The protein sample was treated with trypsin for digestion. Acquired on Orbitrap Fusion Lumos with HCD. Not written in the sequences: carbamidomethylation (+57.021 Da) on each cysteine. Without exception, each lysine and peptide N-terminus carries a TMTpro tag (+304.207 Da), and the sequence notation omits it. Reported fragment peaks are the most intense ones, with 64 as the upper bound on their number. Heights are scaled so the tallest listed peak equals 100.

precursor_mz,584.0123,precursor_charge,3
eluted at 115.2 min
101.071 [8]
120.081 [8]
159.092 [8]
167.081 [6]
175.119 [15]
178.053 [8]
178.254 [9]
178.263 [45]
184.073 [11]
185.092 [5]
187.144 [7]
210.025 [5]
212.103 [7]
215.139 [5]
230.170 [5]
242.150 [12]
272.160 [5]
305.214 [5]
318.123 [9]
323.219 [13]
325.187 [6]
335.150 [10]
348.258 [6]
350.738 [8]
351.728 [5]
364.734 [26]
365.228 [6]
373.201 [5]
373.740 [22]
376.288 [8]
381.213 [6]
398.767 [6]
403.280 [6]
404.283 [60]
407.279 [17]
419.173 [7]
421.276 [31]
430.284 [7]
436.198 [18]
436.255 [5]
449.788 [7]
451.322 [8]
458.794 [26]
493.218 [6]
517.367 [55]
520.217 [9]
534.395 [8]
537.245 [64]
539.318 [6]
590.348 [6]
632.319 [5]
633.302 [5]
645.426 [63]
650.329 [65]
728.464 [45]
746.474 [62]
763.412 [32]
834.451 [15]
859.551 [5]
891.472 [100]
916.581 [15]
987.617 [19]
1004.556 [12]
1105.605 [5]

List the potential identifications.
VLQTLGALLTTCR - high

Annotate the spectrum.
- 101.071: imm Q
- 175.119: y_1
- 187.144: int. TL-28
- 215.139: int. TL
- 242.150: int. LQ
- 272.160: int. TLG
- 305.214: tag ion
- 318.123: y_2-17
- 335.150: y_2
- 373.201: y_6-18^2
- 376.288: a_1
- 404.283: b_1
- 419.173: y_3-17
- 436.198: y_3
- 517.367: b_2
- 520.217: y_4-17
- 537.245: y_4
- 632.319: y_5-18
- 633.302: y_5-17
- 645.426: b_3
- 650.329: y_5
- 728.464: b_4-18
- 746.474: b_4
- 763.412: y_6
- 834.451: y_7
- 859.551: b_5
- 891.472: y_8
- 916.581: b_6
- 987.617: b_7
- 1004.556: y_9
- 1105.605: y_10